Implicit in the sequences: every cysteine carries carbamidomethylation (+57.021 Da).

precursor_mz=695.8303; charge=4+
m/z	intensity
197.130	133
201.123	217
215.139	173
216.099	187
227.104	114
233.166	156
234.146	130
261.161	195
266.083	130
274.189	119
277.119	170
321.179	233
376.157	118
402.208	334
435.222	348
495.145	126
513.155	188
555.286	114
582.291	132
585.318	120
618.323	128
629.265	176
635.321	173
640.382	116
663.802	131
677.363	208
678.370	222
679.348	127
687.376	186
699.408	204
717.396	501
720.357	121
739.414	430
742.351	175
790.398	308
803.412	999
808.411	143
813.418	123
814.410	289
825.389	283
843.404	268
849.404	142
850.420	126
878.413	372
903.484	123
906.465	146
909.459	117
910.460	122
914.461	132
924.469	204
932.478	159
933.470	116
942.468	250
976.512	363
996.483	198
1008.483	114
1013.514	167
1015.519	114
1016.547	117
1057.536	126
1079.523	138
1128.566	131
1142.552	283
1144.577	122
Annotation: 803.41 y7; 739.41 y7-CH4SO; 402.21 y7++; 825.39 b7-H2O; 1142.55 b10; 843.40 b7; 942.47 b8; 924.47 b8-H2O; 996.48 b9-NH3; 629.27 b5; 742.35 b6; 635.32 y5; 1013.51 b9; 849.40 y22+++; 1079.52 y9; 1015.52 y9-CH4SO
Best match: AYHEQLTVAEITNACFEPANQM(+15.99)VK
Certainty: 0.90
Modifications: oxidation on M22
Monoisotopic mass: 2779.2946 Da
Bonds covered: 10 of 23
Observed mass: 2779.292 Da

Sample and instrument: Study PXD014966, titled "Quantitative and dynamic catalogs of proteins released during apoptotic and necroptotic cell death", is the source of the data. The sample comes from Homo sapiens. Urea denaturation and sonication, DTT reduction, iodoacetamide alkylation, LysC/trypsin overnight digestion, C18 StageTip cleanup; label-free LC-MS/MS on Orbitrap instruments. Sample conditions: time: 7 h; method: label-free. Peptides were generated by digestion with trypsin. Method used for fragmentation: HCD.